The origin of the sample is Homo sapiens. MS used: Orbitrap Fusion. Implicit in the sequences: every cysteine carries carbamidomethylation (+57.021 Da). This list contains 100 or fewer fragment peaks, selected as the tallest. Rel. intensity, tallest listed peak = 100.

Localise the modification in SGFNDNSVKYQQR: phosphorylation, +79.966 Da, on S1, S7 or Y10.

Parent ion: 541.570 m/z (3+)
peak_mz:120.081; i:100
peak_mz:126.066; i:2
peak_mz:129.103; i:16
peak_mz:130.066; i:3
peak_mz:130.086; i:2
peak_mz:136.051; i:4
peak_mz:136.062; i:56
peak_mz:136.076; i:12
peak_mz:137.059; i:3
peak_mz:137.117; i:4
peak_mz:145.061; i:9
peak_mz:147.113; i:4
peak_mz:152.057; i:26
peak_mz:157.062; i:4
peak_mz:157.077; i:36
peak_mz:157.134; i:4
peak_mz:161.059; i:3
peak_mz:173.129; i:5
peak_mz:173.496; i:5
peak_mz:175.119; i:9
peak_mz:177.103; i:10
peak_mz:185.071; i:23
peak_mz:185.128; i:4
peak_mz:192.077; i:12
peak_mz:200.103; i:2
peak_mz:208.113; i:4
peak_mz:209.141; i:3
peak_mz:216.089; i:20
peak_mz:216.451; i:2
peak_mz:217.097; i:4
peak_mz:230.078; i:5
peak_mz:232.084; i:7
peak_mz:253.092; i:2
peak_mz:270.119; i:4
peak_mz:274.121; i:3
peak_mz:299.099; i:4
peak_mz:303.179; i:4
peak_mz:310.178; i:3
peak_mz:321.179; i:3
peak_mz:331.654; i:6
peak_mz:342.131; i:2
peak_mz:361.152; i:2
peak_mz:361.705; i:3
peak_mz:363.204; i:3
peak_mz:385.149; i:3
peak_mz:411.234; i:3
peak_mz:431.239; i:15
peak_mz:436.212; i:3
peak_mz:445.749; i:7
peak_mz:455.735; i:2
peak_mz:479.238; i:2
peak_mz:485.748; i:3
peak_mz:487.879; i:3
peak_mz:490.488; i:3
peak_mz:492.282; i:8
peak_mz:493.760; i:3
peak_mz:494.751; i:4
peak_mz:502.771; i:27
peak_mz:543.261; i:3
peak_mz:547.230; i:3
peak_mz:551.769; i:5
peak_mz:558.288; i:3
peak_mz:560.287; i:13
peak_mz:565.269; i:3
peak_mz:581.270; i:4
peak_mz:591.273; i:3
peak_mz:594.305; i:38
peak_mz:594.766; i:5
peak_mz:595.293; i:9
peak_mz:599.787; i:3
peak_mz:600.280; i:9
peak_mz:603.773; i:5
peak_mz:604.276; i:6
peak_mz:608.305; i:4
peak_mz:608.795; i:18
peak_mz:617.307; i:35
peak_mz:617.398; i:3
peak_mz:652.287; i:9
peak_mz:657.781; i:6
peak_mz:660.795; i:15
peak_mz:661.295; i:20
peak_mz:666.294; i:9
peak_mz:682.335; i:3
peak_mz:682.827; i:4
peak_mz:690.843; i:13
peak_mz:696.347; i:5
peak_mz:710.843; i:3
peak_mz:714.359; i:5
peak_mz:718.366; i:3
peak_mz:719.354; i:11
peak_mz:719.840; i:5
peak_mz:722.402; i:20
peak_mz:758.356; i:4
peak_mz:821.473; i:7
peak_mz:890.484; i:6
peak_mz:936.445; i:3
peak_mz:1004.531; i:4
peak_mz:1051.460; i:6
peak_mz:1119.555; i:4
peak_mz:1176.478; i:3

The modification sits at S7, so the peptide is SGFNDNS(+79.97)VKYQQR. Take y4 at 594.305, y5 at 722.402 and y6 at 821.473: this evidence fits S7 and not Y10. Modification at S7 explains b2 at 145.061, y8++ at 551.769 and y10++ at 666.294; modification at S1 does not.

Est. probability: 0.99
Fragment annotation:
ion	m/z
immonium F	120.081
immonium Y	136.076
b2	145.061
y1	175.119
int(ND)	230.078
b3-H2O	274.121
y2	303.179
y5++	361.705
y6++	411.234
y3	431.239
y7-H3PO4++	445.749
y7++	494.751
y8-H3PO4++	502.771
y8-NH3++	543.261
y8++	551.769
y9-H3PO4++	560.287
y4	594.305
y9-H2O++	600.280
y10-H3PO4++	617.307
y10-NH3++	657.781
y10++	666.294
y11-H3PO4++	690.843
y12-H3PO4++	719.354
y5	722.402
y6	821.473
y7-H3PO4	890.484
y8-H3PO4	1004.531
y9-H3PO4	1119.555